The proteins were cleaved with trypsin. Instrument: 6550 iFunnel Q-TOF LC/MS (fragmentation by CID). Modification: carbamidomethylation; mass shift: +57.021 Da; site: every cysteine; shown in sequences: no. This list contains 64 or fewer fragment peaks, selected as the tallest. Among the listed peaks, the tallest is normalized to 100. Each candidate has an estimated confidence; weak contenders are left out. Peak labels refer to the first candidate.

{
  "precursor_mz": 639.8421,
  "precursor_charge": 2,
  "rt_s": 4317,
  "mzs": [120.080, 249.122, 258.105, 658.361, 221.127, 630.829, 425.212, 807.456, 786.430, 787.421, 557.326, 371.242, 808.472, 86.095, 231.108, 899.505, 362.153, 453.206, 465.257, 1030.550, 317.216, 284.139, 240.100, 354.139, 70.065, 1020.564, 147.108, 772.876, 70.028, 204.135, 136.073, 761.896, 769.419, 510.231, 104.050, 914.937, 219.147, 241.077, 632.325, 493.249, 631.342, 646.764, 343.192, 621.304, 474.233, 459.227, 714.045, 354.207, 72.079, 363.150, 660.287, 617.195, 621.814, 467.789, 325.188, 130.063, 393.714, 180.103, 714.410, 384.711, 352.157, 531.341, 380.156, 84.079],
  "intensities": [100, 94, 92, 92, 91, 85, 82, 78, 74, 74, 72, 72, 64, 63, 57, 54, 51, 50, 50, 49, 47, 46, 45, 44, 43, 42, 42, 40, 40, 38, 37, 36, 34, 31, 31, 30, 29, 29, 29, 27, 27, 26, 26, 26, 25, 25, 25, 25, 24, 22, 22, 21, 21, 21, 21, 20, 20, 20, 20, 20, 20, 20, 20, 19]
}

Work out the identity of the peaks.
* 371.242 = y(3)
* 557.326 = y(4)
* 658.361 = y(5)
* 786.430 = y(6)
* 393.714 = y(6)++
* 899.505 = y(7)
* 1030.550 = y(8)
* 249.122 = b(2)
* 380.156 = b(3)
* 493.249 = b(4)
* 621.304 = b(5)
* 354.207 = y(3)-NH3
* 384.711 = y(6)-H2O++
* 362.153 = b(3)-H2O
* 221.127 = a(2)
* 630.829 = prec-H2O++
* 284.139 = WP internal
* 474.233 = TMLQ internal
* 70.065 = imm(P)
* 72.079 = imm(V)
* 86.095 = imm(L/I)
* 104.050 = imm(M)
* 120.080 = imm(F)

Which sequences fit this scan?
#1 FTMLQTWPVR (confidence 0.90)

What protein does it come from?
V-type proton ATPase catalytic subunit A (L484_003800, W9S238, Morus notabilis), residues 205 to 214.